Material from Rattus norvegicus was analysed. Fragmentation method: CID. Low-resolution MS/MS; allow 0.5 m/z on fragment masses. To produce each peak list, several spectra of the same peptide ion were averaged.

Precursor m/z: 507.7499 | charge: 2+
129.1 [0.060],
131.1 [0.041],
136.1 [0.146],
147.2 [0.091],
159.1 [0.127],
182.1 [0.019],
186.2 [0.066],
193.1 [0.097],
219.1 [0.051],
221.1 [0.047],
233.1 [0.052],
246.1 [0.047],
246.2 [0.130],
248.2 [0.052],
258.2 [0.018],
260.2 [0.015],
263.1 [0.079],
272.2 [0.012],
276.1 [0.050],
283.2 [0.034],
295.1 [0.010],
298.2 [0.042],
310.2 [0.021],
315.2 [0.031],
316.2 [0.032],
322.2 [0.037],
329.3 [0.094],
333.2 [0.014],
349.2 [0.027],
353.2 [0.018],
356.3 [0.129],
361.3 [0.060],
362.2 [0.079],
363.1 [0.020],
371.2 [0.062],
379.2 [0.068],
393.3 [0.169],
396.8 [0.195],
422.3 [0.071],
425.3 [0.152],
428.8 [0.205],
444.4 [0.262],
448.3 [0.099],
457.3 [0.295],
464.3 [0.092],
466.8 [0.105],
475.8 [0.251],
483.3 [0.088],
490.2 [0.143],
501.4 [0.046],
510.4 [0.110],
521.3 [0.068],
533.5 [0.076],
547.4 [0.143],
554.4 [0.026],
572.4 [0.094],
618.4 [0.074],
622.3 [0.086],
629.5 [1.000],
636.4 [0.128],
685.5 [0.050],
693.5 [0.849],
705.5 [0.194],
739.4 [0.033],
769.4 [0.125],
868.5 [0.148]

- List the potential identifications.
  * TGYGKDM(ox)VK	99%

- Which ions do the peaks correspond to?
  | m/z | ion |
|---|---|
| 129.1 | y_1-H2O |
| 131.1 | a_2 |
| 136.1 | imm(Y) |
| 147.2 | y_1 |
| 159.1 | b_2 |
| 246.2 | y_2 |
| 322.2 | b_3 |
| 361.3 | b_4-H2O |
| 379.2 | b_4 |
| 393.3 | y_3 |
| 428.8 | y_7 2+ |
| 457.3 | y_8 2+ |
| 490.2 | b_5-NH3 or y_4-H2O |
| 618.4 | y_5-H2O |
| 622.3 | b_6 |
| 636.4 | y_5 |
| 693.5 | y_6 |
| 769.4 | b_7 |
| 868.5 | b_8 |

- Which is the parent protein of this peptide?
  Uricase (Uox, P09118), residues 19 to 27.

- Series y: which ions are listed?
  y1, y2, y3, y5, y6, y7 and y8.